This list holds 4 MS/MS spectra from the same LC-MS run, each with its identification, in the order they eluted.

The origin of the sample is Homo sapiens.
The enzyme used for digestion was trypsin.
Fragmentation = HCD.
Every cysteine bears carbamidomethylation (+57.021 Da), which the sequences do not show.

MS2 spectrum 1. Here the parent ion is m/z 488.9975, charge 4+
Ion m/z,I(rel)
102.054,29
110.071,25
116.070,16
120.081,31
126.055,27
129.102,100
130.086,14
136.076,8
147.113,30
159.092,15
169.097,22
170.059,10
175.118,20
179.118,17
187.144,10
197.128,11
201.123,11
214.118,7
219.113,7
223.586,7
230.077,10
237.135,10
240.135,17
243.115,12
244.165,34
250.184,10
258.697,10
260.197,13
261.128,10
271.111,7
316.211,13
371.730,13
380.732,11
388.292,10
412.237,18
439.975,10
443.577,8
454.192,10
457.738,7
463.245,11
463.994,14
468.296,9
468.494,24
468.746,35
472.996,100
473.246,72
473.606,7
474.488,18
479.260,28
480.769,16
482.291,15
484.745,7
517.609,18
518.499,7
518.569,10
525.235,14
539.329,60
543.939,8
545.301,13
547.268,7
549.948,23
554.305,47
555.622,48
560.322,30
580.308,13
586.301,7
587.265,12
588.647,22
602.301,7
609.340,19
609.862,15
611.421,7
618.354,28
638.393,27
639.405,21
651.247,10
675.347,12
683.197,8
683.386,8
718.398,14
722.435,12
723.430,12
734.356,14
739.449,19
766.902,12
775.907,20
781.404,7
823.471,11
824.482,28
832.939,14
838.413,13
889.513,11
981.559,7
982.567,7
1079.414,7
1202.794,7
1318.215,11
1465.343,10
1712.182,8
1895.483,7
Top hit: (+42.01)-M(+15.99)VNDAEKFAEEDKKLK, very strong
Protein match: Endoplasmic reticulum chaperone BiP (HSPA5, P11021) | Stretches of unproven order: A5-E6
Assigned peaks:
immonium E: 102.05
immonium F: 120.08
y1-H2O: 129.10
y1-NH3: 130.09
y1: 147.11
y4-NH3^2+: 250.18
y4^2+: 258.70
y2: 260.20
a2: 261.13
b2-H2O: 271.11
y5^2+: 316.21
y6-H2O^2+: 371.73
y6^2+: 380.73
y3: 388.29
b4-CH4SO: 454.19
precursor-CH4SO^4+: 473.00
precursor-CH4SO^4+ 13C: 473.25
y12^3+: 479.26
y8^2+: 480.77
precursor-NH3^4+: 484.75
y13^3+: 517.61
y9-H2O^2+: 545.30
y9^2+: 554.31
y14^3+: 555.62
y15^3+: 588.65
y10-H2O^2+: 609.34
y10^2+: 618.35
y12^2+: 718.40
y13-H2O^2+: 766.90
y13^2+: 775.91
y14^2+: 832.94
y7: 889.51

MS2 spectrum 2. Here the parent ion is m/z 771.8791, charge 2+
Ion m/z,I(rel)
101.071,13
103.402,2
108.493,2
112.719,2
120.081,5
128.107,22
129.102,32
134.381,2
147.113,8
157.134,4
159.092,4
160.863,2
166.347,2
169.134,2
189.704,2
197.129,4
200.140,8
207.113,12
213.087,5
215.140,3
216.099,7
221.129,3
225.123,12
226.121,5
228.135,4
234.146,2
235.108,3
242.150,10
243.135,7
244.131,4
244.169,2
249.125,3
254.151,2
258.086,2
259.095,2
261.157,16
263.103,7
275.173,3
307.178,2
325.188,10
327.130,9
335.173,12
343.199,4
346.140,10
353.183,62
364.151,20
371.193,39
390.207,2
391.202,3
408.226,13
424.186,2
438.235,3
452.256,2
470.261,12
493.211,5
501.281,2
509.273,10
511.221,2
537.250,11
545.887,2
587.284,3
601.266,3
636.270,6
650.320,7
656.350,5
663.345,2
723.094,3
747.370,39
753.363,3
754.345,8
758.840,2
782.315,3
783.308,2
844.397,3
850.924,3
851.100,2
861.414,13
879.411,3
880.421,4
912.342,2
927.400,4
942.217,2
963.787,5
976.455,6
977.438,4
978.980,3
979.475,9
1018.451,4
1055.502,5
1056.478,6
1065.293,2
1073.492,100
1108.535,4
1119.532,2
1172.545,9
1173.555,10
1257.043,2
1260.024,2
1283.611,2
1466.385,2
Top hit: (+42.01)-LSQVPDNPPDYQK, very strong
Protein match: Lanosterol synthase (LSS, P48449) | Stretches of unproven order: L1-S2, P5-D6, P9-D10
Assigned peaks:
immonium Q: 101.07
a1: 128.11
y1-H2O: 129.10
y1: 147.11
int. VP-CO: 169.13
int. VP: 197.13
int. QV-CO: 200.14
int. PD: 213.09
a2: 215.14
int. SQ: 216.10
b2-H2O: 225.12
int. QV: 228.14
b2: 243.14
y2: 275.17
int. QVP: 325.19
int. PDN: 327.13
a3: 343.20
b3-H2O: 353.18
b3: 371.19
int. PDNP: 424.19
y3: 438.24
b4-H2O: 452.26
b4: 470.26
y9^2+: 537.25
int. PPDYQ: 601.27
y5: 650.32
y6: 747.37
y7-NH3: 844.40
y7: 861.41
y9-NH3: 1056.48
y9: 1073.49

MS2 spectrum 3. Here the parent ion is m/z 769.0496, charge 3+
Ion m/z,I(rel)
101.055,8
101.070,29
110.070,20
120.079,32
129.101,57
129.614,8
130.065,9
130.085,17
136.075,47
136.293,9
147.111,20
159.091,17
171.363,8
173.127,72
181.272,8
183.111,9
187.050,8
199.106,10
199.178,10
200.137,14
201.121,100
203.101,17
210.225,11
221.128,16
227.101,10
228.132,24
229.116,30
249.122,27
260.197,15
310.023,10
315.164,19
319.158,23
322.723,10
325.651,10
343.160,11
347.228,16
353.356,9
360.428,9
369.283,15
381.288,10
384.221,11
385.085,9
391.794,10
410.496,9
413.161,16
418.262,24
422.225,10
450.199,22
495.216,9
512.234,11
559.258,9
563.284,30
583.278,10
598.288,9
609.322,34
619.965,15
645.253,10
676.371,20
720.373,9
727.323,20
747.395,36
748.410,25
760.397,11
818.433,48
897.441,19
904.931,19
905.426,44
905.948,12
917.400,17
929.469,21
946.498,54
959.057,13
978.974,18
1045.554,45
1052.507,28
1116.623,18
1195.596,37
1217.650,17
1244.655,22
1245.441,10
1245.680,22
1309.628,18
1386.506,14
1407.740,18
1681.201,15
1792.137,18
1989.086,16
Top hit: SINPDEAVAYGAAVQAAILMGDK isolated at M+1, strong
Stretches of unproven order: S1-I2, P4-A7, V8-A9, G11-A12, G21-D22
Assigned peaks:
immonium Q: 101.07
y1-H2O: 129.10
y1-NH3: 130.09
immonium Y: 136.08
y1: 147.11
a2: 173.13
b2-H2O: 183.11
int. IN-CO: 200.14
b2: 201.12
int. IN: 228.13
b3: 315.16
y3: 319.16
int. QAAI: 384.22
int. PDEA: 413.16
y4: 450.20
int. PDEAV: 512.23
y5: 563.28
y6: 676.37
b7: 727.32
y7: 747.40
y8: 818.43
b9: 897.44
y9-NH3: 929.47
y9: 946.50
y10: 1045.55
y21^2+: 1052.51
y11: 1116.62
y13: 1244.66
y14: 1407.74

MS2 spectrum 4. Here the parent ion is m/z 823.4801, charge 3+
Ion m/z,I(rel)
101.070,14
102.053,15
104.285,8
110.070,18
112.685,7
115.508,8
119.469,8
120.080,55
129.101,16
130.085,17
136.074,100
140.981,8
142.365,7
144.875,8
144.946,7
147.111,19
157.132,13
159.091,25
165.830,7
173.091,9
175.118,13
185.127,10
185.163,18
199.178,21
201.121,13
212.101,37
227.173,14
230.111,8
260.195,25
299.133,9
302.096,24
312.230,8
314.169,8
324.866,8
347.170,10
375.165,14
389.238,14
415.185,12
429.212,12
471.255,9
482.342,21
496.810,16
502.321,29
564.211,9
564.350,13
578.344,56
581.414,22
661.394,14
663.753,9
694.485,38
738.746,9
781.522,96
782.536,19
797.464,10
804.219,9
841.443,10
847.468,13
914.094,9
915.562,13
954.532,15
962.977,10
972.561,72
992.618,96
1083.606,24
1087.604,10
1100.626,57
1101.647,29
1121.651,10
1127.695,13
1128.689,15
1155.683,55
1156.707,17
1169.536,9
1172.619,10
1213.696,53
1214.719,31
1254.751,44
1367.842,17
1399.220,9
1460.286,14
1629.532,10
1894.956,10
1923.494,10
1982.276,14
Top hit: RLLVVLSPNYVLQGTQALLELK isolated at M+1, strong
Protein match: Interleukin-1 receptor accessory protein (IL1RAP, Q9NPH3) | Stretches of unproven order: R1-V4, P8-N9, T15-L18
Assigned peaks:
immonium Q: 101.07
immonium E: 102.05
y1-H2O: 129.10
y1-NH3: 130.09
immonium Y: 136.07
y1: 147.11
int. AL-CO: 157.13
int. AL: 185.13
int. LL-CO: 199.18
int. LS: 201.12
int. PN: 212.10
int. LL: 227.17
int. TQ: 230.11
y2: 260.20
int. SPN: 299.13
int. PNY: 375.17
y3: 389.24
b4: 482.34
b9^2+: 496.81
y4: 502.32
b10^2+: 578.34
b5: 581.41
b6: 694.49
b7: 781.52
y7-NH3: 797.46
y8: 915.56
y9: 972.56
b9: 992.62
y10-NH3: 1083.61
y10: 1100.63
b10: 1155.68
y11: 1213.70
b11: 1254.75
b12: 1367.84